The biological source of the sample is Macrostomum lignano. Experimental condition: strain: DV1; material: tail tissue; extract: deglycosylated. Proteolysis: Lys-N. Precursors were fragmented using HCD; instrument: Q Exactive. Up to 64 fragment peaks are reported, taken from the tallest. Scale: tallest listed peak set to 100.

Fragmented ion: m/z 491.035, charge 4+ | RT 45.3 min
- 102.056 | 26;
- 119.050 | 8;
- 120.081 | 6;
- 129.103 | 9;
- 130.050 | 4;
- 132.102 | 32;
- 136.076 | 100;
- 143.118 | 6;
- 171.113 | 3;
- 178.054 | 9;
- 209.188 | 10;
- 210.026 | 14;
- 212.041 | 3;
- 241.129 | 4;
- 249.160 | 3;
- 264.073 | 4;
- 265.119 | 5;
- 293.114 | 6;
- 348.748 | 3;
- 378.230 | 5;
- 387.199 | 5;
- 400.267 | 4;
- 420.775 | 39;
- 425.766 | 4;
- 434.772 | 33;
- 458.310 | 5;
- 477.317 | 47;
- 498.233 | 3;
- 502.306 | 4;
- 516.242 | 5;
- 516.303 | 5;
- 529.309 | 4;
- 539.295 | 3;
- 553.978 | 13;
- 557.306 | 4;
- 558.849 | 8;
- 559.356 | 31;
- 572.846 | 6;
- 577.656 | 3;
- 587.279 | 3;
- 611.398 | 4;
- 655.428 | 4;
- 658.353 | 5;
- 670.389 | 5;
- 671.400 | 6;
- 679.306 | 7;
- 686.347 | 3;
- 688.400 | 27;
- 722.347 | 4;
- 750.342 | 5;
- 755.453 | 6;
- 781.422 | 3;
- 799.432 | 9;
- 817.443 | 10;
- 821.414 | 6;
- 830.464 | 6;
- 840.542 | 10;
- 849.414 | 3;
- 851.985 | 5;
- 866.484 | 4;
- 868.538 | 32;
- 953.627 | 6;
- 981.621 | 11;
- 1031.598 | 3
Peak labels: {"y1+": 132.102, "y4+": 458.310, "y5+": 559.356, "y6+": 688.400, "y7+": 817.443, "b6+": 611.398, "b8+": 755.453, "b8++": 378.230, "b9+": 868.538, "b9++": 434.772, "b10+": 981.621, "b11++": 572.846, "b15++": 830.464, "b15+++": 553.978, "b16+++": 577.656, "y6-H2O+": 670.389, "y7-H2O+": 799.432, "b9-H2O++": 425.766, "a9+": 840.542, "a10+": 953.627, "internal GL-CO": 143.118, "internal GL": 171.113, "internal YE-CO": 265.119, "internal YE": 293.114, "internal ETR": 387.199, "internal EETR": 516.242, "immonium E": 102.056, "immonium Y": 136.076}
Candidate peptides: {"GGVKRISGLIYEETRAVL": "99%"}
Molecular formula: C87H149N25O26
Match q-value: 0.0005
Neutral mass: 1960.111 Da
Cleavage: one end was not made by the enzyme
Residues whose order the peaks leave open: G1-I6, S7-G8